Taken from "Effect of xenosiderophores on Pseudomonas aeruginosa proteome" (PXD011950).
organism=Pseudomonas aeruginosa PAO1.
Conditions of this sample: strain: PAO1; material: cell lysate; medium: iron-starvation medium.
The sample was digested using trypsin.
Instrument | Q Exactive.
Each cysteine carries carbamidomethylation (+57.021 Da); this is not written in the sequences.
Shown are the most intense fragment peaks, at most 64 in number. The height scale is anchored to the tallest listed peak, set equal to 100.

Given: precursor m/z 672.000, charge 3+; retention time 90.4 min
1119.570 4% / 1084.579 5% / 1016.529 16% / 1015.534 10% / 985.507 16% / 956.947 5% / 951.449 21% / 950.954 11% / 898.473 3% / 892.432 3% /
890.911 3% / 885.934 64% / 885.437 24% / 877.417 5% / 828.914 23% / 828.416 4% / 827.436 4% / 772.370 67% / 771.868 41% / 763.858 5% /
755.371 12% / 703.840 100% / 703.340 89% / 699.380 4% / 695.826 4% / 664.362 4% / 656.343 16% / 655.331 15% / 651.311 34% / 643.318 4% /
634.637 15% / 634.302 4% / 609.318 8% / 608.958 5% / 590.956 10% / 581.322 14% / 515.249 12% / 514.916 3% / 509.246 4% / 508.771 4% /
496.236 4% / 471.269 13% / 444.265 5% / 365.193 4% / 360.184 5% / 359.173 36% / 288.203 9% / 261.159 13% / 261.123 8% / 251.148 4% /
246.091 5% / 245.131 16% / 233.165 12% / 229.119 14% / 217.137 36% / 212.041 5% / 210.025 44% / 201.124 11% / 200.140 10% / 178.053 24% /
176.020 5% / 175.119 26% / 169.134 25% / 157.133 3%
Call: IMNIHPGVTREDSPYER
How sure: probable
Other candidates: none
Modifications: none
Chemical formula: C86H136N26O28S
Monoisotopic mass: 2012.9738 Da
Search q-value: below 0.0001
Protein: phosphoribosylglycinamide formyltransferase 1 (pvdF, Q9I184)
Location: 166-182
Taxon: Pseudomonas aeruginosa
Precursor neutral mass: 2012.978 Da
Stretches of unproven order: P6-D12, S13-E16
Ion assignments:
- 175.119: y1
- 217.137: a2
- 245.131: b2
- 359.173: b3
- 365.193: int NIH
- 496.236: int MNIH
- 581.322: a5
- 609.318: b5
- 634.302: y16+++
- 651.311: y5
- 703.340: y12++
- 703.840: y12++ 13C
- 771.868: y13++
- 772.370: y13++ 13C
- 828.416: y14++
- 885.437: y15++
- 950.954: y16++
- 951.449: y16++ 13C